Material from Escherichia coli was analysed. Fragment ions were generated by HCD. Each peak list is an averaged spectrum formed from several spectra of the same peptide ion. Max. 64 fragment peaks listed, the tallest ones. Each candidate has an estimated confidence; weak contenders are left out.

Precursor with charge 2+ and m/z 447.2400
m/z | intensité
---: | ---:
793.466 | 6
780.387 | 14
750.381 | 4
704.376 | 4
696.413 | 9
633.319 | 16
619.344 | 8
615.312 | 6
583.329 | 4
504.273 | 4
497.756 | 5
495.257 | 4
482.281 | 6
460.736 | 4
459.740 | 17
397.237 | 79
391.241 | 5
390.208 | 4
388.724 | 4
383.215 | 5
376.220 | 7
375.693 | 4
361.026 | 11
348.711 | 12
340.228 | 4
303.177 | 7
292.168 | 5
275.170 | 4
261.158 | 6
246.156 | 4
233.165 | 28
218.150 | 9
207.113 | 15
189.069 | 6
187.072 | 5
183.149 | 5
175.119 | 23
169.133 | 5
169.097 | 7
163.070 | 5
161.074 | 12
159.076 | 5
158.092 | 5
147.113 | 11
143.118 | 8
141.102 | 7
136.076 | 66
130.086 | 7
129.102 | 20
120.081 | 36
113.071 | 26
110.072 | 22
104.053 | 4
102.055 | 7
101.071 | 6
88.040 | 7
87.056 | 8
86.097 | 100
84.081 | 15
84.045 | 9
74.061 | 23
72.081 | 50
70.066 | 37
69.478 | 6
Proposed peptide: LFEQTQK
Conf.: 99%
Molecular formula: C40H64N10O13
Calculated mass: 892.4654 Da
Explained intensity: 37%
Bond coverage: 6 of 6
Protein match: Lipopolysaccharide core heptose(II) kinase WaaY (waaY, P27240)
Location: 85-91
Marked peaks:
74.061	Imm-T
84.045	Imm-E-H2O
84.081	Imm-K-NH3
86.097	Imm-L/I
101.071	Imm-Q
102.055	Imm-E
120.081	Imm-F
129.102	y_1-H2O
130.086	y_1-NH3
147.113	y_1
233.165	a_2
261.158	b_2
275.170	y_2
376.220	y_3
390.208	b_3
504.273	y_4
615.312	y_5-H2O
633.319	y_5
780.387	y_6